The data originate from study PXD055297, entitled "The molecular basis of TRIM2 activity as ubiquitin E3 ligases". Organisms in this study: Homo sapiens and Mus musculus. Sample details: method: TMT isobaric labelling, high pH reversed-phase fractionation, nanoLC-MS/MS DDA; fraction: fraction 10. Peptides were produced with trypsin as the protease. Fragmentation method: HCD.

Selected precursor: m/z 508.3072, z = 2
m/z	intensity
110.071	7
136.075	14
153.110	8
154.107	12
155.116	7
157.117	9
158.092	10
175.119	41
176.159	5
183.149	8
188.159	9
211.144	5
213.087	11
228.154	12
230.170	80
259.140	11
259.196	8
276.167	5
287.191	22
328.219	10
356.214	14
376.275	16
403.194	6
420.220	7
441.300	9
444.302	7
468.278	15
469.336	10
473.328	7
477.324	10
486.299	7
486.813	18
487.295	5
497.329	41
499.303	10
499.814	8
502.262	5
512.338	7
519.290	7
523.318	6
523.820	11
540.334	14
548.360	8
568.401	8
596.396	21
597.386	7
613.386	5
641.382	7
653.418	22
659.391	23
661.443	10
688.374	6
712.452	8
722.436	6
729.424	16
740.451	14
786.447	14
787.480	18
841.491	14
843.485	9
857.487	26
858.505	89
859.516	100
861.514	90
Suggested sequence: [TMT6plex]-GPIVGSTR (very strong, 99%)
Theoretical neutral mass: 1014.6025 Da
Precursor error: -2.6 ppm
Matched intensity: 37%
Bonds covered: 6 of 7
Source protein: Emerin (Emd, O08579)
Protein's organism: Mus musculus
Measured neutral mass: 1014.600 Da
Cleavage: one end was not made by the enzyme
Order not fixed by the main ion series: P2-I3
Fragment annotation: y1 (175.119) | y2 (276.167) | y4 (420.220) | y5 (519.290) | y7 (729.424) | b1 (287.191) | b3 (497.329) | b4 (596.396) | b5 (653.418) | b6 (740.451) | b7 (841.491) | y1-NH3 (158.092) | y2-NH3 (259.140) | y4-NH3 (403.194) | y5-NH3 (502.262) | y7-H2O++ (356.214) | b6-H2O (722.436) | a1 (259.196) | a3 (469.336) | a4 (568.401) | a6 (712.452) | precursor-H2O++ (499.303) | whole tag (230.170)